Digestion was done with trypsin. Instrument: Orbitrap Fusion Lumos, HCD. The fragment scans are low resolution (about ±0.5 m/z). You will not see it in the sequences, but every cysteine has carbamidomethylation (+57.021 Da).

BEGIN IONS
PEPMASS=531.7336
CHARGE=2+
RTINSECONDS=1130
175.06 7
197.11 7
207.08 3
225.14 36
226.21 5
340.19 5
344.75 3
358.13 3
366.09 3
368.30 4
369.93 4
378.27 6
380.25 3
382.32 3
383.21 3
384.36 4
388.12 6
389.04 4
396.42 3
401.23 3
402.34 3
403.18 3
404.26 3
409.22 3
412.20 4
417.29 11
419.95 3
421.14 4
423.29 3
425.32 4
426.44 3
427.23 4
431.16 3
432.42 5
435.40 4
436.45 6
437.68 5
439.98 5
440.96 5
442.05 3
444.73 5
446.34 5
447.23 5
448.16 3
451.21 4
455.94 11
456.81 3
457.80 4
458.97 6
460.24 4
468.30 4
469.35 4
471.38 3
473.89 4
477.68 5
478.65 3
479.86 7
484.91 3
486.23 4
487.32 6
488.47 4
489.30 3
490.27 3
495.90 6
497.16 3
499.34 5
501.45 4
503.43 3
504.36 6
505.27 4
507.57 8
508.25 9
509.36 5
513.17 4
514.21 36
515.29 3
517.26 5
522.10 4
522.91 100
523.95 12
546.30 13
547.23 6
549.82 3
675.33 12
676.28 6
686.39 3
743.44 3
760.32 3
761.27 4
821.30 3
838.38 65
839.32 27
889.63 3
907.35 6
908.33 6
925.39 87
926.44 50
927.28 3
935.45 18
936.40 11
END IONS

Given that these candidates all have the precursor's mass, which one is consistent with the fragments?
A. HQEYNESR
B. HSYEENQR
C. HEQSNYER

Pick B, HSYEENQR. Totals of matched b and y ions: 5 for A, 13 for B and 4 for C.

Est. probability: 0.99
Interpreted peaks: y1 175.06; a2 197.11; b2-H2O 207.08; b2 225.14; b3 388.12; y3 417.29; b4 517.26; p-H2O++ 522.91; y4 546.30; y4 13C 547.23; y5 675.33; y5 13C 676.28; b6 760.32; y6 838.38; y6 13C 839.32; y7 925.39; y7 13C 926.44